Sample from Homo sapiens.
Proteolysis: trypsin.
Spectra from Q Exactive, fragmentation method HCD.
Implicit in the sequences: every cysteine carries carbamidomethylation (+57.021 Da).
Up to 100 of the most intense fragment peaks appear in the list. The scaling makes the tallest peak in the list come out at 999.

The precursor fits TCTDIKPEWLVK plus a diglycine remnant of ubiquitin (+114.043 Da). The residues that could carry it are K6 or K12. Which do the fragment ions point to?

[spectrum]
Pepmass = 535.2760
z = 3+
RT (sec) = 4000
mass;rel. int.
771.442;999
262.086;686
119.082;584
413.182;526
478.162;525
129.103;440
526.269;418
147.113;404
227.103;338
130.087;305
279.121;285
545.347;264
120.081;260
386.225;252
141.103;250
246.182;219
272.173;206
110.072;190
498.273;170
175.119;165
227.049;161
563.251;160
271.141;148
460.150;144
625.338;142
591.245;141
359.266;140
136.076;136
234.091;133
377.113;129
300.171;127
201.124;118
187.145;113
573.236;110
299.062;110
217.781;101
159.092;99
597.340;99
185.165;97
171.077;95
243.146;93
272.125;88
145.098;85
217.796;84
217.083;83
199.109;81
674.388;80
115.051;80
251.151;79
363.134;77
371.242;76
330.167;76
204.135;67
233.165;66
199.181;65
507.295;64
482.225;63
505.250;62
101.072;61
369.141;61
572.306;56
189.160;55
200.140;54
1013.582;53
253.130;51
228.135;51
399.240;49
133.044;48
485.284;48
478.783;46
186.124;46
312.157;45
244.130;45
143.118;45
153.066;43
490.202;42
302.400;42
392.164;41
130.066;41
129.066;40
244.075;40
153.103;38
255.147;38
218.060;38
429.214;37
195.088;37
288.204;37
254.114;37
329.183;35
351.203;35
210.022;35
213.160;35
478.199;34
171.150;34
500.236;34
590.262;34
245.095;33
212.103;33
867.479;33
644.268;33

The site turns out to be K6: TCTDIK[GG]PEWLVK. Looking at y1 at 147.113, y4 at 545.347 and y6 at 771.442, the match is with K6, not with K12.

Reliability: very high
Assignments: 129.103 -> y1-18, 130.087 -> y1-17, 133.044 -> imm(C(cam)), 147.113 -> y1, 159.092 -> imm(W), 234.091 -> a2, 244.075 -> b2-18, 246.182 -> y2, 262.086 -> b2, 312.157 -> internal TDI-18, 329.183 -> y5-17^2, 330.167 -> internal TDI, 359.266 -> y3, 363.134 -> b3, 377.113 -> internal CTD, 386.225 -> y6^2, 399.240 -> internal WLV, 413.182 -> internal PEW, 429.214 -> internal EWL, 460.150 -> b4-18, 478.162 -> b4, 507.295 -> y7^2, 526.269 -> internal PEWL, 545.347 -> y4, 563.251 -> a5, 572.306 -> internal TDIK[GG], 573.236 -> b5-18, 591.245 -> b5, 625.338 -> internal PEWLV, 674.388 -> y5, 771.442 -> y6, 1013.582 -> y7